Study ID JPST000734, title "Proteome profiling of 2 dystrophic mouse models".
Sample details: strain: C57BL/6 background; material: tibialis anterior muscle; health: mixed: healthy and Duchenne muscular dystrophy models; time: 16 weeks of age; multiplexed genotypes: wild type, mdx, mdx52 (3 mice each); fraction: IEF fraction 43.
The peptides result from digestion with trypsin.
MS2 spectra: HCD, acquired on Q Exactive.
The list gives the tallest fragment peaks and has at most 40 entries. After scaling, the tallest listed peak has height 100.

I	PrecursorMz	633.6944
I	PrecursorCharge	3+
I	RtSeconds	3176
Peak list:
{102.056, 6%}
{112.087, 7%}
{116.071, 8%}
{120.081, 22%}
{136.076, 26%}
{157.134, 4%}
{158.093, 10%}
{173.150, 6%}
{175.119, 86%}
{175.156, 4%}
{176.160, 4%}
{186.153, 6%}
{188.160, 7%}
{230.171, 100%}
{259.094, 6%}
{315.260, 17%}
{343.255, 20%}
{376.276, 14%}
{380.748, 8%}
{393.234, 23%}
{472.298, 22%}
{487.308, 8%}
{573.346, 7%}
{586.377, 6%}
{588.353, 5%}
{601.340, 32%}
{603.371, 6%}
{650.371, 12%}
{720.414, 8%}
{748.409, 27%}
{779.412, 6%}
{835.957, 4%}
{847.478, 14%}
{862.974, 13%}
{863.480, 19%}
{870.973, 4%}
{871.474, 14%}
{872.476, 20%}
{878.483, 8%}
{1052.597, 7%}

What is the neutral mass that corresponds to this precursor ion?
1898.061 Da, found by subtracting 1.00728 from the m/z and multiplying the difference by 3.

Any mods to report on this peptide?
Yes. Modification(s): a TMT 6/10/11-plex tag on the N-terminus and a TMT 6/10/11-plex tag on K8.

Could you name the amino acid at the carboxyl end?
R (arginine).

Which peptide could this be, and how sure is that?
(+229.16)-IEEFVYEK(+229.16)LDR, probability 0.99

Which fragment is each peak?
y1 +R	175.12
y4++ +K(+229.16)LD	380.75
y6 +YE	1052.60
b1 +(+229.16)-I	343.26
b2 +E	472.30
b3 +E	601.34
b4 +F	748.41
b5 +V	847.48
b10++	862.97
y1-NH3	158.09
a1	315.26
a3	573.35
a4	720.41
int EE	259.09
int EK(+229.16)	487.31
int K(+229.16)LD	586.38
int YEK(+229.16)	650.37
imm E	102.06
imm R-NH3	112.09
imm F	120.08
imm Y	136.08
tag ion	230.17
b10++ iso1	863.48

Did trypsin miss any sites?
1 skipped, after K8.